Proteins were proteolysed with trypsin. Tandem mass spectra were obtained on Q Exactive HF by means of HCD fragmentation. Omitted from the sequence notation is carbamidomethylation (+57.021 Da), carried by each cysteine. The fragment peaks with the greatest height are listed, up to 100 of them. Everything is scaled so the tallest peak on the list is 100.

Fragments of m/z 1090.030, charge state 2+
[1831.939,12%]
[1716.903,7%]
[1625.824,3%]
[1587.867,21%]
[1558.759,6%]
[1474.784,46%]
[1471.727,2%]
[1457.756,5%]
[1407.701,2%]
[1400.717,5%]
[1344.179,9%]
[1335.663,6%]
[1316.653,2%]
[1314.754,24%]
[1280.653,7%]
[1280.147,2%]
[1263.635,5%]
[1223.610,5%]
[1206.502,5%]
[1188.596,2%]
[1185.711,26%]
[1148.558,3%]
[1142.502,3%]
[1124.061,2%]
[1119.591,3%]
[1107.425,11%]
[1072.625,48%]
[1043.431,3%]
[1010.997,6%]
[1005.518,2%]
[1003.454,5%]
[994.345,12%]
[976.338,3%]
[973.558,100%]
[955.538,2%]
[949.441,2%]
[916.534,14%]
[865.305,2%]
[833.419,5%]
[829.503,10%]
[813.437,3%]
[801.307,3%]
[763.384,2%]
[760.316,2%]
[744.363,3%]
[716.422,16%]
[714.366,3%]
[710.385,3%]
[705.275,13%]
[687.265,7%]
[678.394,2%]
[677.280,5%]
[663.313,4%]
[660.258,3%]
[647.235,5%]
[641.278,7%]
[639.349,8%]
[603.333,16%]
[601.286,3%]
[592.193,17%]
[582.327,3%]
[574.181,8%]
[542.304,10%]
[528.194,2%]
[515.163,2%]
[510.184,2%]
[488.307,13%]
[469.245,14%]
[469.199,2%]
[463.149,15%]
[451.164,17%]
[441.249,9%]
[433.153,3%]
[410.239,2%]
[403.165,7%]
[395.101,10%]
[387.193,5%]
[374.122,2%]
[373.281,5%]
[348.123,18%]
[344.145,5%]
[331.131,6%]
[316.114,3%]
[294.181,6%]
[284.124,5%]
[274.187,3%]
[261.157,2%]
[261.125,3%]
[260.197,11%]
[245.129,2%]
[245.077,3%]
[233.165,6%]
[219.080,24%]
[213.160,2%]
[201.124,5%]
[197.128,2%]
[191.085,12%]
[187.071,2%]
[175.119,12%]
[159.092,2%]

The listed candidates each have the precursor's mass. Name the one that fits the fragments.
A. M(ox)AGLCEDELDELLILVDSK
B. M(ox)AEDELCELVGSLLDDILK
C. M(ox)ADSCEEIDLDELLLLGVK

Candidate B, M(ox)AEDELCELVGSLLDDILK. Count the b and y ions that match: 1 for A, 24 for B and 1 for C.

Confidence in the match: 99%
Explained peaks: 191.085 (a2), 201.124 (internal SL), 213.160 (internal LV), 219.080 (b2), 245.077 (internal ED), 260.197 (y2), 284.124 (b3-CH4SO), 316.114 (internal AED), 344.145 (internal LDD), 348.123 (b3), 373.281 (y3), 374.122 (internal EDE), 403.165 (internal ELC), 463.149 (b4), 488.307 (y4), 528.194 (b5-CH4SO), 574.181 (b5-H2O), 592.193 (b5), 603.333 (y5), 641.278 (b6-CH4SO), 677.280 (a6), 687.265 (b6-H2O), 705.275 (b6), 716.422 (y6), 801.307 (b7-CH4SO), 829.503 (y7), 865.305 (b7), 916.534 (y8), 955.538 (y9-H2O), 973.558 (y9), 976.338 (b8-H2O), 994.345 (b8), 1043.431 (b9-CH4SO), 1072.625 (y10), 1107.425 (b9), 1142.502 (b10-CH4SO), 1185.711 (y11), 1206.502 (b10), 1314.754 (y12), 1457.756 (y13-NH3), 1474.784 (y13), 1587.867 (y14), 1716.903 (y15), 1831.939 (y16)